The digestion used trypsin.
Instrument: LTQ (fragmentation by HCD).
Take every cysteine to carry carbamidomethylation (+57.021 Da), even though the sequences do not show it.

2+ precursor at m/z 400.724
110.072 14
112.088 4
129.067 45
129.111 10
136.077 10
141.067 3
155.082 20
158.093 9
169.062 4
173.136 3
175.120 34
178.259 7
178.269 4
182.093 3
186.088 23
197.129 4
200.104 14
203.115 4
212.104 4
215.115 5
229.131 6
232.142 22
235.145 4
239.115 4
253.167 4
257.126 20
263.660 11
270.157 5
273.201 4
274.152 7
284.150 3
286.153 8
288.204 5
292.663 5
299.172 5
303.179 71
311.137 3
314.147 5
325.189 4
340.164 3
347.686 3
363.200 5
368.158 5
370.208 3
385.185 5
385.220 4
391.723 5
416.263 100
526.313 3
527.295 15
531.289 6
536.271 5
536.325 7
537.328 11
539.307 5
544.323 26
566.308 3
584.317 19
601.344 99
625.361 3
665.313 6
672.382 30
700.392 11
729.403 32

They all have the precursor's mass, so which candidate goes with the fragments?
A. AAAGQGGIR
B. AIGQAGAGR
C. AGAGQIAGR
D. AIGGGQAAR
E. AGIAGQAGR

C (AGAGQIAGR).

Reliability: 0.99
Fragment ions:
416.26: y4
601.34: y6
303.18: y3
129.07: b2
175.12: y1
729.40: y8
672.38: y7
544.32: y5
186.09: internal-GQ
232.14: y2
257.13: b4
584.32: y6-NH3
527.30: y5-NH3
200.10: b3
158.09: y1-NH3
286.15: y3-NH3
229.13: a4
215.12: y2-NH3
292.66: y6-NH3 2+
314.15: internal-GAGQ
385.19: b5
299.17: internal-GQI
368.16: b5-NH3
239.12: b4-H2O
112.09: imm. R-NH3
370.21: internal-AGQI
182.09: b3-H2O